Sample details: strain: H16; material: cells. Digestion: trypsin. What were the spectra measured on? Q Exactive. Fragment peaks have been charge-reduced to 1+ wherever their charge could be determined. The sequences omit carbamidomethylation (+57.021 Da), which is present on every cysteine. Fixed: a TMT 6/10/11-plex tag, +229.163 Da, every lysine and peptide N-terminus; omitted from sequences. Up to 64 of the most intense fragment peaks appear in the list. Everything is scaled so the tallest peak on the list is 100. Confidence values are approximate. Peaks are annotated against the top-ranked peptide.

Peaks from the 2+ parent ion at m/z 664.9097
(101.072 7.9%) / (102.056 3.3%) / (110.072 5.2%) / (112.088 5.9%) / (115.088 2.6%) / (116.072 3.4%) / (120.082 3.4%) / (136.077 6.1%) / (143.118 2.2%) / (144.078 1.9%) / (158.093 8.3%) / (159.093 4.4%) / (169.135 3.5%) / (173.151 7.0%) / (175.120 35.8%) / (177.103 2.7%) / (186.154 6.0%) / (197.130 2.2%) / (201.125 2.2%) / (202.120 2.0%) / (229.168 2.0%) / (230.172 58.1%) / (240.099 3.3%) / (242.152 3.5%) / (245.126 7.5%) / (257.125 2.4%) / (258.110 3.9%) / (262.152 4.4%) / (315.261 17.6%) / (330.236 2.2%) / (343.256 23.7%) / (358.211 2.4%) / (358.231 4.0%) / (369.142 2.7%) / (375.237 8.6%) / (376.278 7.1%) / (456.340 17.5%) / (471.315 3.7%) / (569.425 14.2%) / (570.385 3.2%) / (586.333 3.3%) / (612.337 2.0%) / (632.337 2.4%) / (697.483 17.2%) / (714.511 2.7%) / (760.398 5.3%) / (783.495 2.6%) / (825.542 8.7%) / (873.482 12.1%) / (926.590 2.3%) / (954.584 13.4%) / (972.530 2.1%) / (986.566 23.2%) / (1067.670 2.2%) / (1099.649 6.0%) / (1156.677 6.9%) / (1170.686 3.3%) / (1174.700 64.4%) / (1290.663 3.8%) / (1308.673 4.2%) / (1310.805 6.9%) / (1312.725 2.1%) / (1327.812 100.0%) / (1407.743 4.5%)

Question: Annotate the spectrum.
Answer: 175.120 (y1), 262.152 (y2), 375.237 (y3), 632.337 (y5), 760.398 (y6), 873.482 (y7), 986.566 (y8), 343.256 (b1), 456.340 (b2), 569.425 (b3), 697.483 (b4), 825.542 (b5), 954.584 (b6), 1067.670 (b7), 158.093 (y1-NH3), 245.126 (y2-NH3), 358.211 (y3-NH3), 315.261 (a1), 926.590 (a6), 101.072 (immonium Q), 102.056 (immonium E), 112.088 (immonium R-NH3), 230.172 (cleaved tag)

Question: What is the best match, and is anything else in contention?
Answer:
  IILQQEISR | firm

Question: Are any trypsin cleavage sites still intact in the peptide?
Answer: None.

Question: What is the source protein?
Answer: DNA topoisomerase (topB, Q0K5G1), residues 766 to 774.

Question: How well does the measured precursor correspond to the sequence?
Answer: The theoretical value, m/z 664.9086, yields a relative error of +1.7 ppm.